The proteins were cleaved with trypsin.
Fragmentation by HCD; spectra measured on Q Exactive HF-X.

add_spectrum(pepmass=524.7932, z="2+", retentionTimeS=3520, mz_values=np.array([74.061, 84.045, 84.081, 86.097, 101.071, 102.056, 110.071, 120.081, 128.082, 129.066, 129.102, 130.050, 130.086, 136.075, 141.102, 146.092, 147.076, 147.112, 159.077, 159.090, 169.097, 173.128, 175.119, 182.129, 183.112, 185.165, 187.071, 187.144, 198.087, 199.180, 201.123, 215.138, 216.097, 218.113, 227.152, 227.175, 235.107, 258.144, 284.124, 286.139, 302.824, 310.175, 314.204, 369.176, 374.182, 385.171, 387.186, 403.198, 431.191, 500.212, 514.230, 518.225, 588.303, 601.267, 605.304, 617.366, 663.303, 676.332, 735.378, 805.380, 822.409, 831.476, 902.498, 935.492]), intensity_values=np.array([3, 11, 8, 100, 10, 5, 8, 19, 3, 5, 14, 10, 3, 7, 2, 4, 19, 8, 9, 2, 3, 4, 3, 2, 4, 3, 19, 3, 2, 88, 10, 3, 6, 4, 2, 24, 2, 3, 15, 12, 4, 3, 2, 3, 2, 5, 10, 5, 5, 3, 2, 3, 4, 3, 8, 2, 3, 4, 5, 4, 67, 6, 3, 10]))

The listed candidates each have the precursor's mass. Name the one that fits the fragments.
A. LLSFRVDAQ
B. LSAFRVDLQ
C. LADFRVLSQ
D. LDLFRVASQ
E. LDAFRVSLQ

Option A, LLSFRVDAQ.

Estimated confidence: confident, 99%
Fragment matches:
ion	m/z
imm. Q-NH3	84.045
imm. L/I	86.097
imm. Q	101.071
imm. F	120.081
y1-H2O	129.066
y1-NH3	130.050
y1	147.076
internal DA-CO	159.077
internal LS-CO	173.128
internal LS-H2O	183.112
internal DA	187.071
a2	199.180
internal LS	201.123
y2	218.113
b2	227.175
internal SF	235.107
internal VDA	286.139
b3	314.204
y7-NH3²⁺	403.198
y5	588.303
b5	617.366
y6	735.378
y7-NH3	805.380
y7	822.409
b7	831.476
b8	902.498
y8	935.492